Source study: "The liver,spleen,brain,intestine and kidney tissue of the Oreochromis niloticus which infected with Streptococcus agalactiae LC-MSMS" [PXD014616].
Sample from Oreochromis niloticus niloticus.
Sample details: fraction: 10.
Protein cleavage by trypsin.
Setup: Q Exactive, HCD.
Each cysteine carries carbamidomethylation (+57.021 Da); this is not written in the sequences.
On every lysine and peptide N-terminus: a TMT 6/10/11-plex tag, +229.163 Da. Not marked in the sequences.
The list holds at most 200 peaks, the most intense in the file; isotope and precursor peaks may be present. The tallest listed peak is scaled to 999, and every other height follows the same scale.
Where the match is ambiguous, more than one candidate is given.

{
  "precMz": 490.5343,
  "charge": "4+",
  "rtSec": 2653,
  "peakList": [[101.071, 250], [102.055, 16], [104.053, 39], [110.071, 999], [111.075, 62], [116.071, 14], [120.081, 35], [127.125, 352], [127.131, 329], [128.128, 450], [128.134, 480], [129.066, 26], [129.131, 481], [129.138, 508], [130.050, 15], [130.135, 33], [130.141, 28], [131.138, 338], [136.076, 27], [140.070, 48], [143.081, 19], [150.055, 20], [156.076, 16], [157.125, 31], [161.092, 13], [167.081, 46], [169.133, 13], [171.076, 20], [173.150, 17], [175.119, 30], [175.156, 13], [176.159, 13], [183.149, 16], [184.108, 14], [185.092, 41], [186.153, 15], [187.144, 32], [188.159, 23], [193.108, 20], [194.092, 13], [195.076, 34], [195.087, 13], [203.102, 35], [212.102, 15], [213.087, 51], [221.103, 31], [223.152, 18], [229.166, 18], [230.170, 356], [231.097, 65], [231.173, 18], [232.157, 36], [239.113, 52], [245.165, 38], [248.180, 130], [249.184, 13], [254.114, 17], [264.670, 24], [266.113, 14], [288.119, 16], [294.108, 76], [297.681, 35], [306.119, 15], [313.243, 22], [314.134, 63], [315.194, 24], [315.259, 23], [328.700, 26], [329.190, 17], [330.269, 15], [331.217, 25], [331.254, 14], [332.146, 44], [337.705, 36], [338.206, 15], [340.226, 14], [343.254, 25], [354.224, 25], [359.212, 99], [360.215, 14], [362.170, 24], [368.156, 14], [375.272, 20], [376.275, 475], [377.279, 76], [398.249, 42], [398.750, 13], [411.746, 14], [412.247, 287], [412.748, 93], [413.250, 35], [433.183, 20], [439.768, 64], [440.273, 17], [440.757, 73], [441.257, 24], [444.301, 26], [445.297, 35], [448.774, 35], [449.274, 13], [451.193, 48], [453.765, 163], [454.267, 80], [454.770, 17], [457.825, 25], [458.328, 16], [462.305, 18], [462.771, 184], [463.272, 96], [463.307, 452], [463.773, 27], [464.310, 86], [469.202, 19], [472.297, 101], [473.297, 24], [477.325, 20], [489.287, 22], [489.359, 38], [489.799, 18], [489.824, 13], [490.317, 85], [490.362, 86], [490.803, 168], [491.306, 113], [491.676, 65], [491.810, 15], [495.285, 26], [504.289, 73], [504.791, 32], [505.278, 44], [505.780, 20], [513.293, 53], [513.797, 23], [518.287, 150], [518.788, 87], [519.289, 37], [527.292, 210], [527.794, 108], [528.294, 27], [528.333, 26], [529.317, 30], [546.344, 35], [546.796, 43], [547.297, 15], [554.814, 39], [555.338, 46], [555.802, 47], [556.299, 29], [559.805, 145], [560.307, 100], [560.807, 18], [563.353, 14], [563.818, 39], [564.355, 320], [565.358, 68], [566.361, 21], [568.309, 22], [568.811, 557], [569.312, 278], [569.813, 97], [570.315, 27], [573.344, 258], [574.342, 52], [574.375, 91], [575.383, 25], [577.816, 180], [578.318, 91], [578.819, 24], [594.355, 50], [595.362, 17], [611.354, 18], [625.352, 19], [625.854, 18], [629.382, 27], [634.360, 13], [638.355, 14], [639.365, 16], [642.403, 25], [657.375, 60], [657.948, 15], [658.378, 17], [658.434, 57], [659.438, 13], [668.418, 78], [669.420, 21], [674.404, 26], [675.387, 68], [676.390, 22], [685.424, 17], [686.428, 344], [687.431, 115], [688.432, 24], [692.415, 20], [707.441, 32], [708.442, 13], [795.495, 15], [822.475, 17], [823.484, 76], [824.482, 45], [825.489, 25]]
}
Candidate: EITIHTETIQTSK, probability 99%
Intensity explained: 69%; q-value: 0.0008; Protein: Si:ch211-156l18.7 (KRT19, A0A669C559); Position in protein: 282-294; Taxon: Oreochromis niloticus; Precursor neutral mass: 1958.108 Da; Order not fixed by the main ion series: none
Peak assignments:
imm(Q)	101.071
imm(E)	102.055
imm(H)	110.071
imm(H) M+1	111.075
tag reporter	127.125
tag reporter	127.131
tag reporter	128.128
tag reporter	128.134
tag reporter	129.131
tag reporter	129.138
tag reporter	130.135
tag reporter	130.141
tag reporter	131.138
internal TE-CO	203.102
internal TE-H2O	213.087
internal HT-H2O	221.103
y2-H2O++	223.152
whole tag	230.170
internal TE	231.097
whole tag M+1	231.173
y2++	232.157
internal HT	239.113
internal TET-H2O	314.134
a1	331.217
internal TET	332.146
y4-H2O++	337.705
y4-H2O++ M+1	338.206
b1	359.212
b1 M+1	360.215
internal HTE	368.156
y1	376.275
y1 M+1	377.279
b5++	412.247
b5++ M+1	412.748
b5++ M+2	413.250
a2	444.301
y2-H2O	445.297
b6-H2O++	453.765
b6-H2O++ M+1	454.267
b6-H2O++ M+2	454.770
b6++	462.771
b6++ M+1	463.272
y2	463.307
b6++ M+2	463.773
y2 M+1	464.310
internal HTET	469.202
b2	472.297
b2 M+1	473.297
b7-H2O++	518.287
b7-H2O++ M+1	518.788
b7-H2O++ M+2	519.289
b7++	527.292
b7++ M+1	527.794
b7++ M+2	528.294
y3-H2O	546.344
b3-H2O	555.338
y3	564.355
y3 M+1	565.358
y3 M+2	566.361
b3	573.344
b3 M+1	574.342
b8++	577.816
b8++ M+1	578.318
b8++ M+2	578.819
b9-H2O++	625.352
b9-H2O++ M+1	625.854
b9++	634.360
a4	658.434
a4 M+1	659.438
b4-H2O	668.418
b4-H2O M+1	669.420
y4-H2O	674.404
y4-NH3	675.387
y4-NH3 M+1	676.390
b4	686.428
b4 M+1	687.431
b4 M+2	688.432
y4	692.415
a5	795.495
b5	823.484
b5 M+1	824.482
b5 M+2	825.489